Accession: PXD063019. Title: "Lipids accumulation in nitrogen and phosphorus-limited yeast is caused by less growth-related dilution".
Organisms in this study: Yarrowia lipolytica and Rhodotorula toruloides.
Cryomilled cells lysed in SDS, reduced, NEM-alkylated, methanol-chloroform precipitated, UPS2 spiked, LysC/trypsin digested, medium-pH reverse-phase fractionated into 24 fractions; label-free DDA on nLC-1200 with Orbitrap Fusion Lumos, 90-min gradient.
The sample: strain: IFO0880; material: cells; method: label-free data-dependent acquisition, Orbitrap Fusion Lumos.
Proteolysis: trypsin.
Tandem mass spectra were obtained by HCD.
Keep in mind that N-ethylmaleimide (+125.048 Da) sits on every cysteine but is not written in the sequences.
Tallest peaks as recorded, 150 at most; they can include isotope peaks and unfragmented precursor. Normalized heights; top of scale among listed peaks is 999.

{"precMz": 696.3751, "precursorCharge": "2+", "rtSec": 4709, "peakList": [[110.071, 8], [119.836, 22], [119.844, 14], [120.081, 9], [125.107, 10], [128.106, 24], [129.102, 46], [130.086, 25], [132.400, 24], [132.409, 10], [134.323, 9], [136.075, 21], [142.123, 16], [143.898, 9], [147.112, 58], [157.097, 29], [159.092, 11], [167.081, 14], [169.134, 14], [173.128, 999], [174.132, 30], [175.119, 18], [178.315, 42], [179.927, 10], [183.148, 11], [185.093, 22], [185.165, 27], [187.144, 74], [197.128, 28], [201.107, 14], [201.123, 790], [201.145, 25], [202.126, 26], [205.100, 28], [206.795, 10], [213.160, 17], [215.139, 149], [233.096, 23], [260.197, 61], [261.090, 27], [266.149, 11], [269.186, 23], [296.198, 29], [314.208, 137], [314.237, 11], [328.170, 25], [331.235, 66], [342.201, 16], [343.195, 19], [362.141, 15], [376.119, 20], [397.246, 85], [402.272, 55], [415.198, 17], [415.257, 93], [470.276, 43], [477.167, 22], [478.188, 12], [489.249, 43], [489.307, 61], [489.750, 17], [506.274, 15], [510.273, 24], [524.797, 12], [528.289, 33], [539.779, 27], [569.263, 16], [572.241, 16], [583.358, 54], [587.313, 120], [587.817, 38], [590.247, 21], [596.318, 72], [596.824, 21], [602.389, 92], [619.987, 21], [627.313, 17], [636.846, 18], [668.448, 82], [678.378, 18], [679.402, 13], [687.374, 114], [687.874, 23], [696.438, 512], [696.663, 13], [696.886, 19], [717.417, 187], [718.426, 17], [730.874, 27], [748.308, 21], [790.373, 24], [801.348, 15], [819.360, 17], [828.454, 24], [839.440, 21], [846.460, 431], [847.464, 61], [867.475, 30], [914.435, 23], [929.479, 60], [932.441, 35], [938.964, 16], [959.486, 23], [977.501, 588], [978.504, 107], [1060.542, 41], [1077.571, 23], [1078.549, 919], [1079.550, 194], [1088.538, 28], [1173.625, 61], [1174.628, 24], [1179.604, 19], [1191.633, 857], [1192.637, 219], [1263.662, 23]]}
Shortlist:
1. TVLTMEDLSAALK 0.99
Mods: none | Chemical formula: C60H106N14O21S | Calculated mass: 1390.7378 Da | Neutral mass: 1390.736 Da | Residues whose order the peaks leave open: T1-V2
Fragment annotation: 129.102 -> y1-H2O, 130.086 -> y1-NH3, 147.112 -> y1, 173.128 -> a2, 174.132 -> a2 M+1, 185.165 -> VL-CO internal, 187.144 -> LT-CO internal, 197.128 -> LT-H2O internal, 201.123 -> b2, 202.126 -> b2 M+1, 205.100 -> TM-CO internal, 213.160 -> VL internal, 215.139 -> LT internal, 233.096 -> TM internal, 260.197 -> y2, 261.090 -> ME internal, 296.198 -> b3-H2O, 314.208 -> b3, 331.235 -> y3, 362.141 -> TME internal, 376.119 -> MED internal, 397.246 -> b4-H2O, 402.272 -> y4, 415.257 -> b4, 477.167 -> TMED internal, 489.249 -> y9++, 489.307 -> y5, 489.750 -> y9++ M+1, 528.289 -> b5-H2O, 539.779 -> y10++, 587.313 -> y11-H2O++, 587.817 -> y11-H2O++ M+1, 596.318 -> y11++, 596.824 -> y11++ M+1, 602.389 -> y6, 636.846 -> y12-H2O++, 687.374 -> parent-H2O++, 687.874 -> parent-H2O++ M+1, 717.417 -> y7, 718.426 -> y7 M+1, 790.373 -> b7, 828.454 -> y8-H2O, 846.460 -> y8, 847.464 -> y8 M+1, 959.486 -> y9-H2O, 977.501 -> y9, 978.504 -> y9 M+1, 1060.542 -> y10-H2O, 1078.549 -> y10, 1079.550 -> y10 M+1, 1173.625 -> y11-H2O, 1174.628 -> y11-H2O M+1, 1191.633 -> y11, 1192.637 -> y11 M+1